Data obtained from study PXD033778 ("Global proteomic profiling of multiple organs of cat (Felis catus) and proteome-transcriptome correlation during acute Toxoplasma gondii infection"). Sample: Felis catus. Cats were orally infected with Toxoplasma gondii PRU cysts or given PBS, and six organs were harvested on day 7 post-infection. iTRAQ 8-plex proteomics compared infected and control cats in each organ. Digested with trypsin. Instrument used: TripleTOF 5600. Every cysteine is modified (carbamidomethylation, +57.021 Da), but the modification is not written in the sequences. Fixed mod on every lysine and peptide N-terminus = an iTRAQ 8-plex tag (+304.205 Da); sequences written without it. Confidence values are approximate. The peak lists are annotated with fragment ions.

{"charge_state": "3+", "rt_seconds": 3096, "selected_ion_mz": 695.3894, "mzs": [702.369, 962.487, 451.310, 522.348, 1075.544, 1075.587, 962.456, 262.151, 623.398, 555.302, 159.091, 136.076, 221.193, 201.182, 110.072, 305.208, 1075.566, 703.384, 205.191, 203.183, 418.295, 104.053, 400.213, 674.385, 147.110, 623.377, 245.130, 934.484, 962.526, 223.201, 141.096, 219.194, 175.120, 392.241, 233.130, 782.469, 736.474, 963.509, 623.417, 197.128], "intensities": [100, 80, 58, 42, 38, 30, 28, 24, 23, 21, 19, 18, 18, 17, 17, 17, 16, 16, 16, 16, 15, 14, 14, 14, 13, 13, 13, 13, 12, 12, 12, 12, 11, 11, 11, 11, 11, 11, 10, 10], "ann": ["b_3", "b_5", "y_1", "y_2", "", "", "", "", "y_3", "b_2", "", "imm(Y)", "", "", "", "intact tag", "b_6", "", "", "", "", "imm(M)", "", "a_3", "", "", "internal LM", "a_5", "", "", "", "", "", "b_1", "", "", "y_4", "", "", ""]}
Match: SYFPYLMAALTAK - high
Precursor error: -8.3 ppm; Bonds covered: 9 of 12; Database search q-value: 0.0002; From protein: Methyltransferase type 11 domain-containing protein (METTL7B, A0ABI7ZBF6); Protein's organism: Felis catus; Measured neutral mass: 2083.146 Da; Residues whose order the peaks leave open: P4-Y5, M7-A9